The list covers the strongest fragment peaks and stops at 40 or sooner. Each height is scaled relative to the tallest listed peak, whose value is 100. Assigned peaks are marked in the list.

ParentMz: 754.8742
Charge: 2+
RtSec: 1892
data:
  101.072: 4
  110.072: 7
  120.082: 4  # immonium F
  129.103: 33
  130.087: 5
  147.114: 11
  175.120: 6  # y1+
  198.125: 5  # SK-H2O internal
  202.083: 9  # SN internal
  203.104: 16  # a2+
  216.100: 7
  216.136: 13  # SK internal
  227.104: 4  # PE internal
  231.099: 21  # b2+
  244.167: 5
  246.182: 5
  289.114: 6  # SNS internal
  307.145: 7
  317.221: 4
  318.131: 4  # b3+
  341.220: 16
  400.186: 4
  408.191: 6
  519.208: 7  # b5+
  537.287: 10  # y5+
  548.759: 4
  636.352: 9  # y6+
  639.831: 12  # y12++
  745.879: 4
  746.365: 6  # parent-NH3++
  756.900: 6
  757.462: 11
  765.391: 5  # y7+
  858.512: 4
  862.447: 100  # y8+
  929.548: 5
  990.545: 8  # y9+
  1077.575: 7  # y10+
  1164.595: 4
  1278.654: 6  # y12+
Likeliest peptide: TESNSKPEVGFTGR
Conf.: confident
Monoisotopic mass: 1507.7267 Da
Precursor mass error: +4.7 ppm
Bonds covered: 9 of 13
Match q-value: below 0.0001
Protein match: Sulfhydryl oxidase (ERV1, A0A1D8PSD6)
Measured neutral mass: 1507.734 Da
Stretches of unproven order: T1-E2, G10-G13

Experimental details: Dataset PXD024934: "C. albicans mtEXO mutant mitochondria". organism=Candida albicans. The sample: material: isolated mitochondria; extract: FASP trypsin digest. Digestion was done with trypsin. Setup: LTQ Orbitrap Elite, HCD.